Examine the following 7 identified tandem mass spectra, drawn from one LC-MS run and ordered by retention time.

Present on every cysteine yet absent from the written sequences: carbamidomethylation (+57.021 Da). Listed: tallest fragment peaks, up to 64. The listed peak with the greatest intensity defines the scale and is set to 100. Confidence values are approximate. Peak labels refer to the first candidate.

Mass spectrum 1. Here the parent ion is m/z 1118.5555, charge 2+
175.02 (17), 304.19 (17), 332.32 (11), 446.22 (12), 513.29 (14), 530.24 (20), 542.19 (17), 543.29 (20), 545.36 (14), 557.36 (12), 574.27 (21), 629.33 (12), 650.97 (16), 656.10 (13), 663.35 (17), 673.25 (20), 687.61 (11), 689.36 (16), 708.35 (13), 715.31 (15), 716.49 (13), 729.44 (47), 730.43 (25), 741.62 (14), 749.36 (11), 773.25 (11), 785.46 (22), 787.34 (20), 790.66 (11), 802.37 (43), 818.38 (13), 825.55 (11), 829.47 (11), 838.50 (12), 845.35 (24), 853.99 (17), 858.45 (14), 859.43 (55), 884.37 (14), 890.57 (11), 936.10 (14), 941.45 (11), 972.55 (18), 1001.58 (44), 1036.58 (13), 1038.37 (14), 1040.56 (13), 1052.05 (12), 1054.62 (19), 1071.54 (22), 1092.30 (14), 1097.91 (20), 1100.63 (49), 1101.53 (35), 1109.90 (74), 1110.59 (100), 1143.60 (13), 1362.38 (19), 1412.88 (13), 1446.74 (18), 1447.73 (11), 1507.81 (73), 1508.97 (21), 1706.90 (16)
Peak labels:
mz,ion
175.02,y1 +R
530.24,y4 +PEE
729.44,y6 +KA
1071.54,y9 +NID
859.43,y15(2+)
1040.56,y19(2+)
818.38,b8
1036.58,b10 +AF
1507.81,b14
1706.90,b16 +KA
853.99,b16(2+)
513.29,y4-NH3
1054.62,y9-NH3
304.19,y2 or b2
1109.90,precursor-H2O(2+)
730.43,y6 iso1
1508.97,b14 iso1
Proposed peptide: RFGTGEAVAFENIDKAPEER
Confidence: strong
Mass error: +2.0 ppm; Backbone bonds with an ion: 8 of 19

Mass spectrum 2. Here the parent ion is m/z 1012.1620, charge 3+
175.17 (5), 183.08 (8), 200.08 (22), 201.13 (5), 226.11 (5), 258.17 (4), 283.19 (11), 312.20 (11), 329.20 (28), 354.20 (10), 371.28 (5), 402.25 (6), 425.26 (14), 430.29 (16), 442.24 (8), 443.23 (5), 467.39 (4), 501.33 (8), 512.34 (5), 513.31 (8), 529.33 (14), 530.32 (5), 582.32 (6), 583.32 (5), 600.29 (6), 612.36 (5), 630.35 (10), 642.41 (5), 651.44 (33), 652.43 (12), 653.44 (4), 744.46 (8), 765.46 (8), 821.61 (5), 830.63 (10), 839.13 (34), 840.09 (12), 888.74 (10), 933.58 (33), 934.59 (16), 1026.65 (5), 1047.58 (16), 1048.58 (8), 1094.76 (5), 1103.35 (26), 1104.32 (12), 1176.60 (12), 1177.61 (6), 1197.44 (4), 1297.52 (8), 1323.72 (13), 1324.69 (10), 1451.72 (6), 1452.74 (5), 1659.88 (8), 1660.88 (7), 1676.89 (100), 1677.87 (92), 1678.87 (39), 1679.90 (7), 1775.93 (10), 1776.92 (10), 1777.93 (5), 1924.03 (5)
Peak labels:
mz,ion
175.17,y1 +R
312.20,y2 +H
425.26,y3 +I
651.44,y5 +PE
765.46,y6 +N
933.58,y8 +PA
467.39,y8(2+)
1047.58,y9 +N
1176.60,y10 +E
1323.72,y11 +F
1451.72,y12 +Q
1676.89,y14 +PQ
839.13,y14(2+)
1775.93,y15 +V
888.74,y15(2+)
1103.35,y19(2+)
1197.44,y21(2+) +ST
1297.52,y23(2+) +AE
200.08,b2 +AQ
329.20,b3 +E
442.24,b4 +L
513.31,b5 +A
642.41,b6 +E
630.35,b12(2+)
1659.88,y14-NH3
183.08,b2-NH3
652.43,y5 iso1
934.59,y8 iso1
1048.58,y9 iso1
1177.61,y10 iso1
1324.69,y11 iso1
1452.74,y12 iso1
1660.88,y14-NH3 iso1
1677.87,y14 iso1
1776.92,y15 iso1
Proposed peptide: AQELAESTPNAFVPQQFENPANPEIHR
Confidence: very strong
Mass error: +2.0 ppm; Backbone bonds with an ion: 18 of 26

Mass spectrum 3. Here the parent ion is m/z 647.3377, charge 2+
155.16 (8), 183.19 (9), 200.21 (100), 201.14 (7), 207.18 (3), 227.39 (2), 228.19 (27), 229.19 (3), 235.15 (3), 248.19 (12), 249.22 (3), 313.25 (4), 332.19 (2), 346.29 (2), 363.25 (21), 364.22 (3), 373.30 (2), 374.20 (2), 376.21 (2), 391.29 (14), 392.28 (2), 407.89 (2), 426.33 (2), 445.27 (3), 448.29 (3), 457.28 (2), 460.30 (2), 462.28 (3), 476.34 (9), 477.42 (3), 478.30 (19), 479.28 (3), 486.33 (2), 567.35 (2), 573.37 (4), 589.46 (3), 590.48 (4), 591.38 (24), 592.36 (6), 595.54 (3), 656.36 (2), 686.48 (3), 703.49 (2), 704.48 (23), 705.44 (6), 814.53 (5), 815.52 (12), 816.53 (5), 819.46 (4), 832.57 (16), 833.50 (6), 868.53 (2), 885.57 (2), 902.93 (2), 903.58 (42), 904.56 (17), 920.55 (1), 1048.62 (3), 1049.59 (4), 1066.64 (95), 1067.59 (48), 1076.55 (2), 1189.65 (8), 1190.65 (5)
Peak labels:
mz,ion
248.19,y2 +TK
478.30,y4 +DD
591.38,y5 +I
704.48,y6 +I
832.57,y7 +Q
903.58,y8 +A
1066.64,y9 +Y
228.19,b2 +NI
391.29,b3 +Y
462.28,b4 +A
703.49,b6 +QI
816.53,b7 +I
346.29,y3-NH3
460.30,y4-H2O
814.53,y7-H2O
815.52,y7-NH3
885.57,y8-H2O
1048.62,y9-H2O
1049.59,y9-NH3
373.30,b3-H2O
374.20,b3-NH3
445.27,b4-NH3
200.21,a2
363.25,y3 or a3
392.28,b3 iso1
479.28,y4 iso1
592.36,y5 iso1
705.44,y6 iso1
833.50,y7 iso1
904.56,y8 iso1
1067.59,y9 iso1
Proposed peptide: NIYAQIIDDTK
Confidence: very strong
Mass error: -0.3 ppm; Backbone bonds with an ion: 7 of 10

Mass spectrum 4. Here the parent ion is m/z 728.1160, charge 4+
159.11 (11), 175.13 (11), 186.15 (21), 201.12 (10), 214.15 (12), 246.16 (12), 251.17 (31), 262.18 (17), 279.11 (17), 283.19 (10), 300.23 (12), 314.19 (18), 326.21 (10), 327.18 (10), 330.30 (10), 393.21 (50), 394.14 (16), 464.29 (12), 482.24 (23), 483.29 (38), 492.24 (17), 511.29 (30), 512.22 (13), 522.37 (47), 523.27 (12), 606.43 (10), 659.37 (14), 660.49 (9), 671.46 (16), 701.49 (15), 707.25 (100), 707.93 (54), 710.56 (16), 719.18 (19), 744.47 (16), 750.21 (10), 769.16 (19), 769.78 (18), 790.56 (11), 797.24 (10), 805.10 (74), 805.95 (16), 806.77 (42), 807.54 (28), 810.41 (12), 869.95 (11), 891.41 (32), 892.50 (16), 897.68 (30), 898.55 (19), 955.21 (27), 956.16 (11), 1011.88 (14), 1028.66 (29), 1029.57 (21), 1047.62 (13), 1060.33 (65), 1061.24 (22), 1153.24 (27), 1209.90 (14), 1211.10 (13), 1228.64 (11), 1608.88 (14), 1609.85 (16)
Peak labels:
mz,ion
175.13,y1 +R
522.37,y4 +PIH
659.37,y5 +H
330.30,y5(2+)
790.56,y6 +M
891.41,y7 +T
1047.62,y9 +GV
1608.88,y14
805.10,y14(2+)
897.68,y16(2+) +GK
955.21,y17(2+) +D
1011.88,y18(2+) +I
1060.33,y19(2+) +P
707.25,y19(3+)
750.21,y20(3+) +E
1153.24,y21(2+) +G
769.16,y21(3+)
1209.90,y22(2+) +L
806.77,y22(3+)
279.11,b2 +MF
393.21,b3 +N
492.24,b4 +V
251.17,a2
464.29,a4
394.14,b3 iso1
523.27,y4 iso1
892.50,y7 iso1
1609.85,y14 iso1
Proposed peptide: MFNVLGEPIDGKPFDTTGVTMHPIHR
Confidence: very strong
Mass error: -0.5 ppm; Backbone bonds with an ion: 16 of 25

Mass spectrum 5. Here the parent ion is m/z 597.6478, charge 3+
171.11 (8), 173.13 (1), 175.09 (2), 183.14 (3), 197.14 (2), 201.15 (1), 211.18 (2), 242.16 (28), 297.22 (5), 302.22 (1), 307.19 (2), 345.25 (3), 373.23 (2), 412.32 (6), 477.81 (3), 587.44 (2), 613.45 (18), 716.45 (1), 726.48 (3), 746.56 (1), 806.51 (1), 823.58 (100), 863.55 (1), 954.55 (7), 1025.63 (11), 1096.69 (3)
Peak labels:
mz,ion
716.45,y6
201.15,b2 +SI
183.14,b2-H2O
Proposed peptide: SIVPSGASTGAFEAVELR
Confidence: strong
Mass error: +0.3 ppm; Backbone bonds with an ion: 2 of 17

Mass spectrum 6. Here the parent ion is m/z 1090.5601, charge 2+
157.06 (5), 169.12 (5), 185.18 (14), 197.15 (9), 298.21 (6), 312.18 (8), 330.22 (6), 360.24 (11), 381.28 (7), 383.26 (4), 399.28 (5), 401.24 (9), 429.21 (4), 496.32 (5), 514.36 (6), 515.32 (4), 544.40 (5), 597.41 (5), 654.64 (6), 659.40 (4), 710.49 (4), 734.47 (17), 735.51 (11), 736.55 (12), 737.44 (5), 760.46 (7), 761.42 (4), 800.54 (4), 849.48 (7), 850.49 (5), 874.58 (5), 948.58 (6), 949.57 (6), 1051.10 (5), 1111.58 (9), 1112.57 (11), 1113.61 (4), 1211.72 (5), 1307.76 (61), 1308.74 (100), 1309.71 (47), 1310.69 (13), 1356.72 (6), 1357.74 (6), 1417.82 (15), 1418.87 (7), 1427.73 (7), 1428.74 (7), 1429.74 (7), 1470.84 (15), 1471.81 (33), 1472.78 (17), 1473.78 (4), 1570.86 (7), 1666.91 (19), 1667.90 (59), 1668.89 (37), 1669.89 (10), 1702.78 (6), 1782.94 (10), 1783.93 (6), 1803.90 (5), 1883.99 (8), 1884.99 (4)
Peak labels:
mz,ion
734.47,y7
849.48,y8 +D
948.58,y9 +V
1111.58,y10 +Y
1307.76,y12 +PV
654.64,y12(2+)
1470.84,y13 +Y
1666.91,y15 +PV
185.18,b2 +IA
298.21,b3 +I
399.28,b4 +T
514.36,b5 +D
710.49,b7 +PV
381.28,b4-H2O
496.32,b5-H2O
1428.74,b13-H2O
850.49,y8 iso1
1429.74,b13-H2O iso1
Proposed peptide: IAITDPVYPVYVDSNVMAGR
Confidence: very strong
Mass error: +3.3 ppm; Backbone bonds with an ion: 10 of 19

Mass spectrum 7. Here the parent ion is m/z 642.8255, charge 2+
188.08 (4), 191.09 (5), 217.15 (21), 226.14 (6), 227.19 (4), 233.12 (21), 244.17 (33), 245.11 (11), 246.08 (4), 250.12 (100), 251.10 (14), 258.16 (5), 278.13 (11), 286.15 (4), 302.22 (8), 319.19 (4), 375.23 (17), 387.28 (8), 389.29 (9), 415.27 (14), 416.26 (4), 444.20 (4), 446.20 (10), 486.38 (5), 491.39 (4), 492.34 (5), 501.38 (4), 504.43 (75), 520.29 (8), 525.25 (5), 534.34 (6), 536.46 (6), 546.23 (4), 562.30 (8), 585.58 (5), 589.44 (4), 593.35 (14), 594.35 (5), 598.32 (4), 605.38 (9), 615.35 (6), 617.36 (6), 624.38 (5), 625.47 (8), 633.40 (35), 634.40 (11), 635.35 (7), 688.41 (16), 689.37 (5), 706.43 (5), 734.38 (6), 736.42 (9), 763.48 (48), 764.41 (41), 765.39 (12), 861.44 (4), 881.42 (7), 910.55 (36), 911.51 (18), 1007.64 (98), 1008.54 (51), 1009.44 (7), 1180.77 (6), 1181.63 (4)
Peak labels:
mz,ion
244.17,y2 +PK
446.20,y4 +AM
593.35,y5 +F
706.43,y6 +L
763.48,y7 +G
910.55,y8 +F
1007.64,y9 +P
504.43,y9(2+)
278.13,b2 +NY
226.14,y2-H2O
688.41,y6-H2O
562.30,b5-NH3
250.12,a2
375.23,b3 or y3
633.40,precursor-H2O(2+)
594.35,y5 iso1
911.51,y8 iso1
1008.54,y9 iso1
Proposed peptide: NYPFGLFAMPK
Confidence: very strong
Mass error: -0.6 ppm; Backbone bonds with an ion: 7 of 10

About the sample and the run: enzyme=trypsin. How were the spectra acquired? On Orbitrap Fusion Lumos, using HCD. Fragment tolerance: 0.5 m/z.